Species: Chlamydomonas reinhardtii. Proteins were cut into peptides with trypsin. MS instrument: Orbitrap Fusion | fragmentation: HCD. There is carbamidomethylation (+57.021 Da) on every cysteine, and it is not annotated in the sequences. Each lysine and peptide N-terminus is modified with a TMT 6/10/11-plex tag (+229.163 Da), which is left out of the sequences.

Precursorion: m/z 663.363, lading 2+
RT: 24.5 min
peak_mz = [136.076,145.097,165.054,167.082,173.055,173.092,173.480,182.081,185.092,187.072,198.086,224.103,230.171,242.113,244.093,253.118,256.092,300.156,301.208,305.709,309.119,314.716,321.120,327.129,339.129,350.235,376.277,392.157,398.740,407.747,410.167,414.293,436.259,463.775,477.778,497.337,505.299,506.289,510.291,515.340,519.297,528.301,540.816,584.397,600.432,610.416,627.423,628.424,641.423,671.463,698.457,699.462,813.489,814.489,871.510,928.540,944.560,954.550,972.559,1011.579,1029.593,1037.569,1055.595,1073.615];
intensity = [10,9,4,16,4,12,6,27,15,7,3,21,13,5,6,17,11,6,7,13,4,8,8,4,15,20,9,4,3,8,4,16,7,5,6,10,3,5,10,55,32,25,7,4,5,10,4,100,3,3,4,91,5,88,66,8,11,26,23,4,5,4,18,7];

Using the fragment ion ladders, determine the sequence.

The precursor ion at m/z 663.363 carries charge 2+, so its neutral mass is 1324.711 Da.

From a start of one proton (1.007), the b ions read from the N-terminal end:
b1 301.208: +300.201 = A with the terminal +229.16
b2 414.293: +113.085 = L/I
b3 515.340: +101.047 = T
b4 628.424: +113.084 = L/I
b5 699.462: +71.038 = A
b6 814.489: +115.027 = D
b7 871.510: +57.021 = G
b8 972.559: +101.049 = T
b9 1073.615: +101.056 = T
Last b ion to MH+ minus water: 234.09 = possibly A + Y, or F + S, or H + P (order not shown)

Putting the steps together: ALTLADGTT<234.09>. This is not a full sequence. Any L could be I.

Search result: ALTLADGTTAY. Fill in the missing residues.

- AY: calculated 234.100, observed 234.09
Total: 1324.708 Da calculated, 1324.711 Da from the precursor.

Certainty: confident
Ion assignments:
182.08  y1+
253.12  y2+
301.21  b1+
414.29  b2+
515.34  b3+
628.42  b4+
699.46  b5+
814.49  b6+
871.51  b7+
972.56  b8+
1073.62  b9+
610.42  b4-H2O+
954.55  b8-H2O+
1055.60  b9-H2O+
600.43  a4+
671.46  a5+
944.56  a8+
145.10  int(TA-CO)
173.06  int(DG)
173.09  int(TA)
187.07  int(AD)
244.09  int(ADG)
300.16  int(LAD)
136.08  immonium Y
230.17  intact tag